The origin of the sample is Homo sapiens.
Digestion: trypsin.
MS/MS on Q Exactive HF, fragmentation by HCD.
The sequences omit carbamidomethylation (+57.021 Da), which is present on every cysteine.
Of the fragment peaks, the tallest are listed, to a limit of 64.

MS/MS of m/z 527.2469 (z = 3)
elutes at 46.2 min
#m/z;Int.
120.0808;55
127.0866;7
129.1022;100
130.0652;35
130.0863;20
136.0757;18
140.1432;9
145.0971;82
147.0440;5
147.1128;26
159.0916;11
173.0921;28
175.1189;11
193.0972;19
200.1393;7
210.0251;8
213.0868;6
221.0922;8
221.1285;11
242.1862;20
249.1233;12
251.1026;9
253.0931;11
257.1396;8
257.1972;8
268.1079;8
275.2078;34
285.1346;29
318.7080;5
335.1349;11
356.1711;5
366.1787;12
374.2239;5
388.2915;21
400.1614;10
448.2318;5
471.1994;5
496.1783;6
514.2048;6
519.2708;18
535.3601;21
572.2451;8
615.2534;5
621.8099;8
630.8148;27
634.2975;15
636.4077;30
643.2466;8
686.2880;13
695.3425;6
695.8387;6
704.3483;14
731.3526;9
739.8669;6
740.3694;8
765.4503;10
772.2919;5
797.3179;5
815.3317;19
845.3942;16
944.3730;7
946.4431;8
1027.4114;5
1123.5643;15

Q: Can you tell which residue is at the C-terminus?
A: It is arginine (R).

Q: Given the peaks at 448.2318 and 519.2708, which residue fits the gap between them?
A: With a residue mass of 71.0371, alanine (A) matches the gap of 71.0390.

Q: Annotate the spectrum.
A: 175.1189 -> y(1) | 448.2318 -> y(3) | 519.2708 -> y(4) | 731.3526 -> y(6) | 366.1787 -> y(6)++ | 845.3942 -> y(8) | 221.0922 -> b(2) | 335.1349 -> b(3) | 634.2975 -> b(5) | 946.4431 -> b(9) | 193.0972 -> a(2) | 136.0757 -> imm. Y | 159.0916 -> imm. W

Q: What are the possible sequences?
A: GYNIWTGGPDACLR - 0.90

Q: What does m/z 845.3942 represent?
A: m/z 845.3942 represents y(8), namely the last 8 residues (GGPDACLR), charge 1+.

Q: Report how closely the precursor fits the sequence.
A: Error -3.8 ppm vs. calculated m/z 527.2489.

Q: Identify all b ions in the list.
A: b2, b3, b5 and b9.